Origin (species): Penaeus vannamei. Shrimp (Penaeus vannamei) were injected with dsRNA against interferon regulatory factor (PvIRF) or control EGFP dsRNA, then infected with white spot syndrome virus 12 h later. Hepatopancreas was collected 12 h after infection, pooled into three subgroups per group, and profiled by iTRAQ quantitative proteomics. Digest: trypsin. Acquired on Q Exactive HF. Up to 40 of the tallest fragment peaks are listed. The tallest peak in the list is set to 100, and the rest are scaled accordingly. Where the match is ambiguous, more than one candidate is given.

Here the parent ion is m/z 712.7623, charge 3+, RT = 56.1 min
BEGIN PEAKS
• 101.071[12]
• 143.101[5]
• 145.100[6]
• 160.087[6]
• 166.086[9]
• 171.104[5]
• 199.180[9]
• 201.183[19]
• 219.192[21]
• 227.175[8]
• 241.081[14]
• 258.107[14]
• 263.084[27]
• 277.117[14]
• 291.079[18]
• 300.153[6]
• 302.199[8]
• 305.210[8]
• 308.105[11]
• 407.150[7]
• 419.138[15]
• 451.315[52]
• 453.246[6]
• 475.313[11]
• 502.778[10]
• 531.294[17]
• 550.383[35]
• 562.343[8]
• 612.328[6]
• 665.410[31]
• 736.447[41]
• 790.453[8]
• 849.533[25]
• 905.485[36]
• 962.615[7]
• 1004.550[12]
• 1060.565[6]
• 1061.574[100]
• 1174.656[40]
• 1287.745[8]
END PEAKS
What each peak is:
ion	m/z
y1	451.315
y2	550.383
y3	665.410
y4	736.447
y5	849.533
y6	962.615
b2	475.313
b3	562.343
b5	790.453
b6	905.485
b7	1004.550
b8	1061.574
b9	1174.656
b10	1287.745
int. II-CO	199.180
int. II	227.175
int. LAD	300.153
tag ion	305.210
Putative IDs:
  [+304.2054]-GLSLDDVGIILADVK[+304.2054]: 99%
Mods: an iTRAQ 8-plex tag on the N-terminus and an iTRAQ 8-plex tag on K15
Elemental formula: C82[13C]14H166N22[15N]2O29
Precursor mass error: -0.6 ppm
Intensity explained: 63%
Backbone bonds with an ion: 12 of 14
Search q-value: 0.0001
Taxon: Penaeus vannamei
Neutral mass: 2135.265 Da